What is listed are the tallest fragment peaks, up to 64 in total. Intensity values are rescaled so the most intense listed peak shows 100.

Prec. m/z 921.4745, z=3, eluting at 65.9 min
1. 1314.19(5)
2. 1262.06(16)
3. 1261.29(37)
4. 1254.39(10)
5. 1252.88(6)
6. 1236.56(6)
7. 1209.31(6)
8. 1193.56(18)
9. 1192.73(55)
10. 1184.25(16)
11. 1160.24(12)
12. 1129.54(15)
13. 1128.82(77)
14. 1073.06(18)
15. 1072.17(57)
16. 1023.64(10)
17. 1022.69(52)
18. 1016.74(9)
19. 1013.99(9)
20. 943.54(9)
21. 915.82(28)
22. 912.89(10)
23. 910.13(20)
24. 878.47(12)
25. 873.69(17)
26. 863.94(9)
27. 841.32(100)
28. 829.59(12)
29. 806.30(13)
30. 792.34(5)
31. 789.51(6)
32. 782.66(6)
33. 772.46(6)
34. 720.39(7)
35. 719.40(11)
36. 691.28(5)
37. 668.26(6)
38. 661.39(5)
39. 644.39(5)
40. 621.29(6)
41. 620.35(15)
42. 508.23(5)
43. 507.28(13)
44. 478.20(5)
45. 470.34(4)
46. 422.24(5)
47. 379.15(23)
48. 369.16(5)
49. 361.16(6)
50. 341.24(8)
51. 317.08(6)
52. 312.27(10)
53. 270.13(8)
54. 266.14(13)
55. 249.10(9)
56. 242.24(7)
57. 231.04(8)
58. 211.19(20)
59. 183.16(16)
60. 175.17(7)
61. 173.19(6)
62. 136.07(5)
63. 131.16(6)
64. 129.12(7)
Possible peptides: {"LQHQLVSTEDALRDALNQAQQVER": "90%"}
Calculated mass: 2761.4107 Da
Precursor error: -3.3 ppm
Matched intensity: 58%
Measured neutral mass: 2761.402 Da
Residues whose order the peaks leave open: L1-Q2, S7-E9, D10-L12, R13-Q20, Q21-E23
Fragment assignments: 841.32: y22+++ | 1128.82: y20++ | 1072.17: y19++ | 1192.73: y21++ | 1022.69: y18++ | 1261.29: y22++ | 915.82: precursor-H2O+++ | 379.15: b3 | 620.35: b5 | 266.14: y4++ | 507.28: b4 | 806.30: y14++ or b7 | 719.40: b6 | 1013.99: y18-NH3++ or y18-H2O++ | 863.94: y15++ | 175.17: y1 | 242.24: b2 | 668.26: b12++ | 361.16: b3-H2O | 621.29: b5 13C | 508.23: b4 13C

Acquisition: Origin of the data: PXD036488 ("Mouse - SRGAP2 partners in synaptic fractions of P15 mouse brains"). The sample was prepared from Mus musculus. Experimental condition: strain: Swiss; material: brain synaptic membrane fraction; time: postnatal day 15; extract: co-immunoprecipitation, on-bead tryptic digest. The peptides result from digestion with trypsin. Note that the data were acquired on Orbitrap Fusion with HCD fragmentation. The fragment scans are low resolution (about ±0.5 m/z).